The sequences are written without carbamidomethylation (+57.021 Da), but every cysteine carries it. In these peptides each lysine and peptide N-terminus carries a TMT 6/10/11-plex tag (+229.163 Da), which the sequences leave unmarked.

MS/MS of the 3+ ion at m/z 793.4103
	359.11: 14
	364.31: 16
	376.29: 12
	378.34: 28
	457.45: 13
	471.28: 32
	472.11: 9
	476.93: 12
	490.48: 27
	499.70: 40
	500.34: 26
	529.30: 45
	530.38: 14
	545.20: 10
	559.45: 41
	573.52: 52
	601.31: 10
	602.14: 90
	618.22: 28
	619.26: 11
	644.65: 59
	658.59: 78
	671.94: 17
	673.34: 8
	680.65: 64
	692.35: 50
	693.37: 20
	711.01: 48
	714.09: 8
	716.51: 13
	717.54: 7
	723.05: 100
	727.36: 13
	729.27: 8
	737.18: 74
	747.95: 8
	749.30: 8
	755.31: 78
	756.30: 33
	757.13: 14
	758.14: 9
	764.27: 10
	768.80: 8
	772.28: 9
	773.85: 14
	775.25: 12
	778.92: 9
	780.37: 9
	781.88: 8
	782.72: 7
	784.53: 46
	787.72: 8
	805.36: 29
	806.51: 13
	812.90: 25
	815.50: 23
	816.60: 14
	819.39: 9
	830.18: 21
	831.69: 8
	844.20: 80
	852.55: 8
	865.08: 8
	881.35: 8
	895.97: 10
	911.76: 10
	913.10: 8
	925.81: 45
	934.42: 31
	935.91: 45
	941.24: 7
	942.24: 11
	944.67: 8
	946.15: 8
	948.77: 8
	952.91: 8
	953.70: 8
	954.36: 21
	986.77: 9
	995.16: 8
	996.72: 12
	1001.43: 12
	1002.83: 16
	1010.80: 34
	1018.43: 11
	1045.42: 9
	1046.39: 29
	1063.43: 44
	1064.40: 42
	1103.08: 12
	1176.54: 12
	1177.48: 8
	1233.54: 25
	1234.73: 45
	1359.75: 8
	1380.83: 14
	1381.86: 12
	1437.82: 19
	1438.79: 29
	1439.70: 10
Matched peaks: y3 at 359.11 | y5 at 529.30 | y6 at 692.35 | y7 at 805.36 | y8 at 934.42 | y9 at 1063.43 | y10 at 1176.54 | y11 at 1233.54 | y13 at 1437.82 | y14²⁺ at 812.90 | y15²⁺ at 881.35 | y17³⁺ at 673.34 | b3 at 618.22 | b4 at 755.31 | b4²⁺ at 378.34 | b5 at 941.24 | b5²⁺ at 471.28 | b6²⁺ at 499.70 | b7²⁺ at 573.52 | b9²⁺ at 658.59 | b10²⁺ at 723.05 | b12²⁺ at 844.20 | b13²⁺ at 925.81 | b14²⁺ at 954.36 | b15²⁺ at 1010.80 | b16²⁺ or y9-NH3 at 1046.39 | y5 13C at 530.38 | b3 13C at 619.26 | y6 13C at 693.37 | b4 13C at 756.30 | y7 13C at 806.51 | y10 13C at 1177.48
Top hit: MEQHWGFGLEELYGLALR, probability 99%
Molecular formula: C107[13C]4H165N26[15N]O29S | Monoisotopic mass: 2377.2092 Da | Precursor error: -0.0 ppm | Explained intensity: 46% | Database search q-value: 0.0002 | Measured neutral mass: 2377.209 Da | Residues whose order the peaks leave open: E2-Q3, A16-R18

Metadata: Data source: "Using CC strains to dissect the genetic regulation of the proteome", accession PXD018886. The specimen is from Mus musculus. Sample details: material: liver; strain: Collaborative Cross inbred strains (mixed); mixed: 10 Collaborative Cross mice of both sexes plus pooled reference channel. The protease here was trypsin. Mass spectrometer: Orbitrap Fusion Lumos. Fragmentation method: CID. Fragments were measured at unit resolution, so match them within 0.5 m/z.